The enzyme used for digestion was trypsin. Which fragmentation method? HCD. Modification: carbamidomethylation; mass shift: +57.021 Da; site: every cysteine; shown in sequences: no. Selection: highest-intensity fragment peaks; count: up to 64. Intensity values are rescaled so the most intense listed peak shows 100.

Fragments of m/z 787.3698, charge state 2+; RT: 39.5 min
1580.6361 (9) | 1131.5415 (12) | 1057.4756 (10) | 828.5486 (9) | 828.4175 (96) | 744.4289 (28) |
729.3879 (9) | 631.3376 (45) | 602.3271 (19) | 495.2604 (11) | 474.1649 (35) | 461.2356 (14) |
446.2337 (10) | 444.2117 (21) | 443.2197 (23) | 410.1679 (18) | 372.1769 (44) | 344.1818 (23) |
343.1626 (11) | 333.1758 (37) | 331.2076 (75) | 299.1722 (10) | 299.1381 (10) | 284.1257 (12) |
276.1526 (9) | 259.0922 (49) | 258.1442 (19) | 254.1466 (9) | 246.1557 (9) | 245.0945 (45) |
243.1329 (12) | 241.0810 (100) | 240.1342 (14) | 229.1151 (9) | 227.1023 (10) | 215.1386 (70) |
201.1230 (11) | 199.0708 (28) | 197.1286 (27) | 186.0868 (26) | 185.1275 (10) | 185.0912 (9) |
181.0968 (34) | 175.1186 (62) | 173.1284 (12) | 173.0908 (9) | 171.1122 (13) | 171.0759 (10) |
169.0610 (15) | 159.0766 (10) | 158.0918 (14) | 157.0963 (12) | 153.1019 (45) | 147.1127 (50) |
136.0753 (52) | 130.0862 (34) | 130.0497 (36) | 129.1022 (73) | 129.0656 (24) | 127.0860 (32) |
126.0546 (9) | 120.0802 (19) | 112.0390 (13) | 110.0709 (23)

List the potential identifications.
  (+42.01)-SEIASTDPEGVDGVR (secure)

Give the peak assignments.
130.0497 is b1, 158.0918 is y1-NH3, 175.1186 is y1, 241.0810 is b2-H2O, 259.0922 is b2, 284.1257 is internal PEG, 331.2076 is y3, 344.1818 is a3, 372.1769 is b3, 443.2197 is b4, 446.2337 is y4, 602.3271 is y6, 828.4175 is y8, 1131.5415 is y11
Another precursor seems to contribute: EIPM(+15.99)NDLIGLQGEK (2+), giving 147.1127 is y1, 243.1329 is b2, 276.1526 is y2, 333.1758 is y3, 461.2356 is y4, 631.3376 is y6, 744.4289 is y7